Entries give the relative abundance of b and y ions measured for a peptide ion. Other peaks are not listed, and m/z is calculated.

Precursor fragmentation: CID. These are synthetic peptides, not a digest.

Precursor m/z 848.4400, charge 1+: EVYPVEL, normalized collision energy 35
261.145 2 y2
360.213 3 y3
457.266 100 y4
489.234 6 b4
588.303 12 b5
620.329 40 y5
717.345 35 b6

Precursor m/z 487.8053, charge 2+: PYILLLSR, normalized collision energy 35
175.119 4 y1
244.663 9 y4++
261.123 59 b2
262.151 19 y2
357.747 3 y6++
374.207 43 b3
375.235 37 y3
600.376 39 b5
601.403 75 y5
713.460 10 b6
714.487 100 y6
800.492 2 b7
877.551 13 y7

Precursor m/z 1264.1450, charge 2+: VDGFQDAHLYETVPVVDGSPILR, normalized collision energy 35
498.340 3 y4
547.251 2 b5
626.867 1 y12++
638.286 1 b11++
642.393 38 y6
662.278 1 b6
688.810 1 b12++
733.315 2 b7
757.420 8 y7
772.920 2 y14++
786.870 1 b14++
836.404 3 b15++
856.489 9 y8
870.374 11 b8
885.938 2 b16++
897.991 2 y16++
933.510 3 y17++
943.452 3 b17++
955.557 10 y9
971.963 1 b18++
983.458 23 b9
991.023 2 y18++
1015.479 3 b19++
1052.610 100 y10
1055.052 1 y19++
1064.005 4 b20++
1120.547 4 b21++
1128.587 5 y20++
1146.521 15 b10
1151.678 17 y11
1157.097 53 y21++
1177.089 4 b22++
1214.611 5 y22++
1252.726 18 y12
1275.564 12 b11
1376.612 9 b12
1381.769 17 y13
1475.680 34 b13
1544.832 37 y14
1572.733 2 b14
1657.916 23 y15
1671.801 7 b15
1770.870 6 b16
1794.975 13 y16
1866.012 5 y17
1885.897 14 b17
1981.039 2 y18